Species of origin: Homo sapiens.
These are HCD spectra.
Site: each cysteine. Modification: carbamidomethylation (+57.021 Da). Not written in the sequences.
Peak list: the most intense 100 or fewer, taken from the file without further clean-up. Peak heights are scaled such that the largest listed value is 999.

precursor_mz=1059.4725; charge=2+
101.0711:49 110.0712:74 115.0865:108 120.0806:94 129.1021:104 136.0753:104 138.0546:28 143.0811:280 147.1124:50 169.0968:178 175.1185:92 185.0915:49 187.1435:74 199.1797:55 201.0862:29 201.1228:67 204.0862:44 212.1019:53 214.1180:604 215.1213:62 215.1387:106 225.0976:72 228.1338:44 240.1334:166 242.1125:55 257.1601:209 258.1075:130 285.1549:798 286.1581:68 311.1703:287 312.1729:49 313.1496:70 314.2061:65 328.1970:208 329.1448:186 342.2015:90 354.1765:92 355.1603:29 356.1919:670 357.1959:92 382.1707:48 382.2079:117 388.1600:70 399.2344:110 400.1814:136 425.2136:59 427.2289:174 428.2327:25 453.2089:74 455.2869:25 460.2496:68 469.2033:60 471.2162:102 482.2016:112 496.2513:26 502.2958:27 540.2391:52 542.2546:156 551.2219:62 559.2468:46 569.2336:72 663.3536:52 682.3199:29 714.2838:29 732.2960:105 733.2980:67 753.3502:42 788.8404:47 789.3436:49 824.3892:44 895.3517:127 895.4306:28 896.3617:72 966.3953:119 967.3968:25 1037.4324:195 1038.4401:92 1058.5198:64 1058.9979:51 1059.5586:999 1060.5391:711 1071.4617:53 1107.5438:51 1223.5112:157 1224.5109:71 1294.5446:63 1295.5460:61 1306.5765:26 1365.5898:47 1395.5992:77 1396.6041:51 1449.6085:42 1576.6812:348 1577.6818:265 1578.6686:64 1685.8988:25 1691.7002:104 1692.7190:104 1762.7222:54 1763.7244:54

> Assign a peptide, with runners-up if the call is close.
1. AAAAAADPNAAWAAYYSHYY: secure

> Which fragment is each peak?
110.0712	Imm-H
115.0865	a2
136.0753	Imm-Y
143.0811	b2
212.1019	int PN
214.1180	b3
215.1213	b3 M+1
225.0976	int SH
257.1601	a4
258.1075	int AAD
285.1549	b4
286.1581	b4 M+1
328.1970	a5
329.1448	int AAAD
354.1765	int PNAA
355.1603	int AADP
356.1919	b5
357.1959	b5 M+1
388.1600	int YSH
399.2344	a6
427.2289	b6
428.2327	b6 M+1
469.2033	int AAYY
482.2016	y3
542.2546	b7
551.2219	y4-18
569.2336	y4
714.2838	y5-18
732.2960	y5
733.2980	y5 M+1
753.3502	b9
788.8404	y13^2+
789.3436	y13^2+ M+1
824.3892	b10
895.3517	y6
895.4306	b11
896.3617	y6 M+1
966.3953	y7
967.3968	y7 M+1
1037.4324	y8
1038.4401	y8 M+1
1223.5112	y9
1224.5109	y9 M+1
1294.5446	y10
1295.5460	y10 M+1
1365.5898	y11
1576.6812	y13
1577.6818	y13 M+1
1691.7002	y14

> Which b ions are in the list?
b2, b3, b4, b5, b6, b7, b9, b10 and b11.

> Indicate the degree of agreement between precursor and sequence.
The theoretical value, m/z 1059.4712, yields a relative error of +1.2 ppm.